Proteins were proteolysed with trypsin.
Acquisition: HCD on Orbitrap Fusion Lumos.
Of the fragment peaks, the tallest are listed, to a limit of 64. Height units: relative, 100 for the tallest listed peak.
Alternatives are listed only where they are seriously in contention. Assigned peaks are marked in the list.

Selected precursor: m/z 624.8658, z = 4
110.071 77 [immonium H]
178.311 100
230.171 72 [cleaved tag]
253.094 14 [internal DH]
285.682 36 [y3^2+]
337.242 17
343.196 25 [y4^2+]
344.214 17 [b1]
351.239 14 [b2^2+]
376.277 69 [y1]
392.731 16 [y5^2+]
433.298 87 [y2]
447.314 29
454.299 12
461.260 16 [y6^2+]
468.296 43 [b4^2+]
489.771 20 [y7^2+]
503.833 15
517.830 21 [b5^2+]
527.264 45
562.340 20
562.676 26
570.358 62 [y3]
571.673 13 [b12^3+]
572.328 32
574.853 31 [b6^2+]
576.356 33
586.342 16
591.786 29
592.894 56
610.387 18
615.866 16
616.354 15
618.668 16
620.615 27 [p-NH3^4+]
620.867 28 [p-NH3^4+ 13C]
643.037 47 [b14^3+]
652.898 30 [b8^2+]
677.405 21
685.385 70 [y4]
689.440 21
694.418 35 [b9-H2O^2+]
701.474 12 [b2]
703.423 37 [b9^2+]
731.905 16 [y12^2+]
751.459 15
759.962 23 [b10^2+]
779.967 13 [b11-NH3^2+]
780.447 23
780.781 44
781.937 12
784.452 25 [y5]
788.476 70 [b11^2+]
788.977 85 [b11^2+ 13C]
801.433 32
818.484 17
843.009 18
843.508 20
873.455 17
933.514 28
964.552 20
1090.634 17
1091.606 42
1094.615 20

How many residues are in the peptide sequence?
A total of 17 residues.

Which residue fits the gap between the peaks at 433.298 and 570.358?
The peaks are 137.060 apart, matching histidine (H) with residue mass 137.059.

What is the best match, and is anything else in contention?
[+229.1629]-NK[+229.1629]PHVNVGTIGHVDHGK[+229.1629]
Reliability: 99%
Alternatives: none
Apparently also in the isolation window: [+229.1629]-DIQSQHDELEAK[+229.1629] (3+, m/z 624.34): y2 447.314, y3 576.356, b3 586.342, y4 689.440, b5 801.433, y5 818.484, y6 933.514